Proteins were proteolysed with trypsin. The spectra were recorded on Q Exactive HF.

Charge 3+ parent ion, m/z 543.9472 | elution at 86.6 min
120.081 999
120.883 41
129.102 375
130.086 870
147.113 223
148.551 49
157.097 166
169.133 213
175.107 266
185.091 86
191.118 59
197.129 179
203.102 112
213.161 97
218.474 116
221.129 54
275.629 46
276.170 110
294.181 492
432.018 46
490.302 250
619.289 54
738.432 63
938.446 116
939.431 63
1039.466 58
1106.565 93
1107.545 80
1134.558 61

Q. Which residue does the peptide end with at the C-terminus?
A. Lysine, K.

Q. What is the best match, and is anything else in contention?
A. TTADREFAFTPVFK, probability 99%

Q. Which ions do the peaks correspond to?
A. 120.08 imm F; 129.10 y1-H2O; 130.09 y1-NH3; 147.11 y1; 175.11 a2; 185.09 b2-H2O; 197.13 y3++; 203.10 b2; 276.17 y2-H2O; 294.18 y2; 490.30 y4